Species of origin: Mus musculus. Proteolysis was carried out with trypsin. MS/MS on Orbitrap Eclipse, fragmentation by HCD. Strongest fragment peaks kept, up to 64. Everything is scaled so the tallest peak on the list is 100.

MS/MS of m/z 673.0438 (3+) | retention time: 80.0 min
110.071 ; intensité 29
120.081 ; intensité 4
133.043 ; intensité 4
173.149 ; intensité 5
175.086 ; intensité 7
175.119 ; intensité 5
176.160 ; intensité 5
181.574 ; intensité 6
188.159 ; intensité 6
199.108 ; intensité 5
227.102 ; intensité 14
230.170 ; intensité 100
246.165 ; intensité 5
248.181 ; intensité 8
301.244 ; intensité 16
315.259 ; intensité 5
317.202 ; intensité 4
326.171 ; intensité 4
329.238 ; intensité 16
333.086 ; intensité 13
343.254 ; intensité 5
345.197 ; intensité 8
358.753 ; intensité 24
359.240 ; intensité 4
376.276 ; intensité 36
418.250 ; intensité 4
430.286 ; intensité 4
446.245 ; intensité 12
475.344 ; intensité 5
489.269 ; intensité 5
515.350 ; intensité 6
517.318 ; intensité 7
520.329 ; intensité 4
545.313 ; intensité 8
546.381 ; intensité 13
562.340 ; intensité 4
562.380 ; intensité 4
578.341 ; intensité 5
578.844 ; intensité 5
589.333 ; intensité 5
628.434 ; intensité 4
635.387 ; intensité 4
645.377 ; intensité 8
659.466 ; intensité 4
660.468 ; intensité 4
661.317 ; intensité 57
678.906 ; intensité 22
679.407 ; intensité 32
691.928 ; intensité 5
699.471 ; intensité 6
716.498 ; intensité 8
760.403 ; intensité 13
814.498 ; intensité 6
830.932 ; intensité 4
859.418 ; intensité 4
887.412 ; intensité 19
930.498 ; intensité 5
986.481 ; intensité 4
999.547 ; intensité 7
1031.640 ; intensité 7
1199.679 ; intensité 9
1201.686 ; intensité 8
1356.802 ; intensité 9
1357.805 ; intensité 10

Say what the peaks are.
376.276: y1+, 716.498: y4+, 358.753: y4++, 1031.640: y7+, 1356.802: y10+, 678.906: y10++, 329.238: b1+, 489.269: b2+, 661.317: b4+, 887.412: b6+, 986.481: b7+, 515.350: y2-NH3+, 628.434: y3-NH3+, 699.471: y4-NH3+, 814.498: y5-NH3+, 301.244: a1+, 859.418: a6+, 326.171: internal-PEV, 333.086: internal-C[Carbamidomethyl]GD, 133.043: Imm-C(cam), 230.170: whole tag, 679.407: y10++ iso1, 1357.805: y10+ iso1

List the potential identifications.
[TMT6plex]-VC[Carbamidomethyl]GDPEVTVDALRK[TMT6plex]
Estimated confidence: high

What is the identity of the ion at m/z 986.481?
The signal at m/z 986.481 is annotated b7+: the first 7 residues (VCGDPEV), charge 1+.